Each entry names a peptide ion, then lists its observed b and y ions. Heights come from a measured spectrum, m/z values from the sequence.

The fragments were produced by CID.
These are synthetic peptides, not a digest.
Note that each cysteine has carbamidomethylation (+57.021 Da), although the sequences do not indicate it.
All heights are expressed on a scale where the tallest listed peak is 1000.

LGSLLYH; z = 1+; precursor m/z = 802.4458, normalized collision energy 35
[258.145,41] <b3>,
[319.140,1000] <y2>,
[371.229,137] <b4>,
[432.224,315] <y3>,
[484.313,260] <b5>,
[545.308,205] <y4>,
[632.340,192] <y5>,
[647.376,794] <b6>,
[689.362,68] <y6>

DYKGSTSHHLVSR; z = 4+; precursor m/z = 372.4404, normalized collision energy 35
[175.119,57] <y1>,
[237.655,171] <y4^2>,
[250.145,57] <y6^3>,
[262.151,428] <y2>,
[276.127,29] <b5^2>,
[279.098,314] <b2>,
[306.185,314] <y5^2>,
[312.839,229] <y8^3>,
[326.650,57] <b6^2>,
[338.486,86] <b9^3>,
[341.849,86] <y9^3>,
[360.856,29] <y10^3>,
[361.219,800] <y3>,
[374.714,57] <y6^2>,
[403.555,1000] <y11^3>,
[407.193,57] <b3>,
[409.204,114] <b11^3>,
[418.230,714] <y7^2>,
[438.696,57] <b8^2>,
[457.909,886] <y12^3>,
[464.214,86] <b4>,
[468.754,286] <y8^2>,
[474.303,229] <y4>,
[507.225,286] <b9^2>,
[512.270,29] <y9^2>,
[540.781,200] <y10^2>,
[551.246,86] <b5>,
[563.767,114] <b10^2>,
[611.362,114] <y5>

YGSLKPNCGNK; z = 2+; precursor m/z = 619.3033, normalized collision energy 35
[221.092,60] <b2>,
[308.124,180] <b3>,
[318.177,10] <y3>,
[409.203,10] <y7^2>,
[421.208,100] <b4>,
[460.718,10] <b8^2>,
[465.745,30] <y8^2>,
[478.208,20] <y4>,
[509.261,110] <y9^2>,
[537.772,120] <y10^2>,
[549.303,50] <b5>,
[592.251,90] <y5>,
[646.356,20] <b6>,
[689.304,1000] <y6>,
[760.399,20] <b7>,
[817.398,190] <y7>,
[920.429,30] <b8>,
[930.483,50] <y8>,
[977.451,20] <b9>,
[1074.536,20] <y10>,
[1091.494,70] <b10>

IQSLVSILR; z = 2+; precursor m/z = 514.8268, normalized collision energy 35
[175.119,20] <y1>,
[242.150,290] <b2>,
[288.203,50] <y2>,
[294.197,20] <y5^2>,
[329.182,60] <b3>,
[401.287,50] <y3>,
[442.266,40] <b4>,
[458.285,60] <y8^2>,
[488.319,220] <y4>,
[541.334,50] <b5>,
[587.388,200] <y5>,
[700.472,110] <y6>,
[741.451,10] <b7>,
[787.504,1000] <y7>,
[915.562,10] <y8>

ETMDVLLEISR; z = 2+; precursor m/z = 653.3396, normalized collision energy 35
[231.098,15] <b2>,
[262.151,206] <y2>,
[375.235,294] <y3>,
[477.165,44] <b4>,
[504.278,691] <y4>,
[538.294,44] <y9^2>,
[576.233,177] <b5>,
[588.818,15] <y10^2>,
[617.362,691] <y5>,
[689.317,118] <b6>,
[730.446,1000] <y6>,
[802.401,132] <b7>,
[829.514,147] <y7>,
[931.444,74] <b8>,
[944.541,132] <y8>,
[1044.528,103] <b9>,
[1075.582,103] <y9>,
[1131.560,44] <b10>

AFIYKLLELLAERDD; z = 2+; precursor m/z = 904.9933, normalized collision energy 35
[332.197,100] <b3>,
[405.173,170] <y3>,
[495.260,80] <b4>,
[534.215,220] <y4>,
[605.253,680] <y5>,
[623.355,60] <b5>,
[657.867,130] <y11^2>,
[702.911,20] <b12^2>,
[718.337,600] <y6>,
[736.439,410] <b6>,
[739.398,150] <y12^2>,
[780.961,840] <b13^2>,
[795.940,100] <y13^2>,
[831.421,630] <y7>,
[838.475,970] <b14^2>,
[849.523,360] <b7>,
[869.475,40] <y14^2>,
[960.463,660] <y8>,
[978.566,290] <b8>,
[1073.547,930] <y9>,
[1091.650,280] <b9>,
[1186.631,1000] <y10>,
[1204.734,390] <b10>,
[1275.771,180] <b11>,
[1314.726,250] <y11>,
[1404.814,120] <b12>,
[1477.790,140] <y12>,
[1590.874,20] <y13>

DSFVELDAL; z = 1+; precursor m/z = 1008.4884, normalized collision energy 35
[449.203,20] <b4>,
[560.293,50] <y5>,
[578.246,60] <b5>,
[659.361,30] <y6>,
[691.330,180] <b6>,
[806.357,260] <b7>,
[877.394,1000] <b8>,
[893.461,10] <y8>

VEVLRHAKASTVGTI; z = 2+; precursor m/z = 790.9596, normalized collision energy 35
[229.118,30] <b2>,
[328.187,40] <b3>,
[389.239,20] <y4>,
[441.271,30] <b4>,
[467.285,20] <b8^2>,
[490.287,20] <y5>,
[502.804,40] <b9^2>,
[546.320,40] <b10^2>,
[570.828,50] <y11^2>,
[577.319,60] <y6>,
[597.372,420] <b5>,
[627.370,50] <y12^2>,
[646.378,1000] <b12^2>,
[648.356,70] <y7>,
[674.888,300] <b13^2>,
[676.904,440] <y13^2>,
[725.412,500] <b14^2>,
[734.431,540] <b6>,
[741.425,40] <y14^2>,
[776.451,160] <y8>,
[805.468,430] <b7>,
[847.488,80] <y9>,
[933.563,540] <b8>,
[984.547,130] <y10>,
[1004.600,320] <b9>,
[1091.632,80] <b10>,
[1140.648,50] <y11>,
[1192.680,40] <b11>,
[1253.732,20] <y12>,
[1291.748,20] <b12>,
[1348.770,20] <b13>

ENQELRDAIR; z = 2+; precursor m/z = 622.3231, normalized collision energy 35
[175.119,21] <y1>,
[288.203,21] <y2>,
[359.240,433] <y3>,
[372.151,103] <b3>,
[474.267,103] <y4>,
[501.194,41] <b4>,
[557.802,485] <y9^2>,
[614.278,1000] <b5>,
[743.452,31] <y6>,
[770.379,52] <b6>,
[885.406,505] <b7>,
[956.443,41] <b8>,
[1069.527,186] <b9>

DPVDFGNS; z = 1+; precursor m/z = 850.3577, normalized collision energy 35
[277.114,10] <y3>,
[312.155,160] <b3>,
[424.183,130] <y4>,
[427.182,340] <b4>,
[539.210,270] <y5>,
[574.251,960] <b5>,
[631.272,520] <b6>,
[638.278,50] <y6>,
[735.331,90] <y7>,
[745.315,1000] <b7>

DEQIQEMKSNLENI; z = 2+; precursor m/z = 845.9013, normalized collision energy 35
[245.077,20] <b2>,
[246.145,40] <y2>,
[373.135,180] <b3>,
[375.187,90] <y3>,
[486.219,190] <b4>,
[488.271,60] <y4>,
[501.732,20] <b8^2>,
[602.314,70] <y5>,
[603.295,20] <y10^2>,
[614.278,100] <b5>,
[658.811,240] <b11^2>,
[659.837,60] <y11^2>,
[689.346,140] <y6>,
[723.867,320] <y12^2>,
[743.321,240] <b6>,
[780.354,1000] <b13^2>,
[788.388,90] <y13^2>,
[817.441,290] <y7>,
[874.361,330] <b7>,
[948.482,230] <y8>,
[1002.456,140] <b8>,
[1077.525,200] <y9>,
[1089.488,150] <b9>,
[1203.531,160] <b10>,
[1205.583,220] <y10>,
[1316.615,320] <b11>,
[1318.667,170] <y11>,
[1445.658,330] <b12>,
[1446.726,370] <y12>